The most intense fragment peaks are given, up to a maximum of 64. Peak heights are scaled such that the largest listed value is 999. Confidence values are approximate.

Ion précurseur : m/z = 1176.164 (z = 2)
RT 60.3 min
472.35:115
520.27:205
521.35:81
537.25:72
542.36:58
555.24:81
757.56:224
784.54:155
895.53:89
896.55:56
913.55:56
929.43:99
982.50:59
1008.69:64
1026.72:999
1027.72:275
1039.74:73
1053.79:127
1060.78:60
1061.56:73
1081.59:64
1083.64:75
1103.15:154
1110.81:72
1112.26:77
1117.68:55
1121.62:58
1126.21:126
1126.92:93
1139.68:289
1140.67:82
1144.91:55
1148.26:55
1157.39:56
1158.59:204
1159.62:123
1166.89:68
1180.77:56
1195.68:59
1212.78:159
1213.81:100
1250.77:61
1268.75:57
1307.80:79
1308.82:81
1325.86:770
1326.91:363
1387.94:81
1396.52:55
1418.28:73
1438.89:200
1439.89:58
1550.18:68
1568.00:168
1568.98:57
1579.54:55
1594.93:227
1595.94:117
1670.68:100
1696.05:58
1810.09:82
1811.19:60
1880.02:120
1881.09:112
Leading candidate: KSAALANKELGELPGDVADLIVK
ID confidence: 0.99
Elemental formula: C104H179N27O34 | Monoisotopic mass: 2350.3108 Da | Cleavages seen: 12 of 22 | Organism: Cutibacterium granulosum | Residues the ladder does not order: S2-L5, L10-G11, L13-P14, G15-D16, V17-D19, V22-K23
Peak labels: 472.35 (y4+) | 757.56 (y7+) | 929.43 (y9+) | 1139.68 (y11+) | 1268.75 (y12+) | 1438.89 (y14+) | 1568.00 (y15+) | 1696.05 (y16+) | 1810.09 (y17+) | 1881.09 (y18+) | 1112.26 (y22++) | 542.36 (b6+) | 784.54 (b8+) | 913.55 (b9+) | 1083.64 (b11+) | 1212.78 (b12+) | 1594.93 (b16+) | 1880.02 (b19+) | 1053.79 (b21++) | 1250.77 (y12-H2O+) | 895.53 (b9-H2O+) | 1195.68 (b12-NH3+) | 1026.72 (y10+ or b10+) | 1103.15 (b22++ or y22-H2O++) | 1308.82 (b13-NH3+ or y13-NH3+) | 1325.86 (y13+ or b13+) | 1140.67 (y11+ 13C) | 1213.81 (b12+ 13C) | 1439.89 (y14+ 13C) | 1568.98 (y15+ 13C) | 1595.94 (b16+ 13C) | 1811.19 (y17+ 13C)

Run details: Species: Cutibacterium granulosum DSM 20700. enzyme=trypsin. Acquired on Orbitrap Fusion Lumos with CID. The fragment scans are low resolution (about ±0.5 m/z).